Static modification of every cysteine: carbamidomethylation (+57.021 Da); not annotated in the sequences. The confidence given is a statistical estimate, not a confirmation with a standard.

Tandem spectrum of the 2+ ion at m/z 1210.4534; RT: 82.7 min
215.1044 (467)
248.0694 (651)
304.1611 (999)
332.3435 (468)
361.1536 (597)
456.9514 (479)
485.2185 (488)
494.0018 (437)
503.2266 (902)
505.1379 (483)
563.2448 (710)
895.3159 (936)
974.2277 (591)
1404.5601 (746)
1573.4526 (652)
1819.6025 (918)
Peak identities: 304.16 y2 +ER, 563.24 y5 +GSD, 895.32 y8 +CGD, 248.07 b2 +SC, 361.15 b3 +L, 503.23 b5 +AA, 485.22 b5-H2O
Possible peptides:
1. SCLAAVFVCDGDDDCGDGSDER (0.90)
Modifications: only the fixed ones | Molecular formula: C93H142N28O42S3 | Monoisotopic mass: 2418.8999 Da | Precursor error: -3.1 ppm | Bond coverage: 6 of 21 | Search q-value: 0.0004 | Protein: Low-density lipoprotein receptor-related protein 8 (LRP8, Q14114) | Location: 178-199 | Taxon: Homo sapiens | Precursor neutral mass: 2418.892 Da | Residues whose order the peaks leave open: S1-C2, V6-D14, C15-D17, G18-D20, E21-R22

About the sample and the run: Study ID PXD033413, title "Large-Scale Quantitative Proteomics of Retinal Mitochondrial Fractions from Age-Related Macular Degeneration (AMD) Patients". The sample under study is from Homo sapiens. Recorded for this sample: material: retinal pigment epithelium, organelle-enriched fraction; clinical group: no AMD (Minnesota Grading System stage 1). Protein cleavage by trypsin. Measurements were performed with Orbitrap Fusion Lumos as the instrument.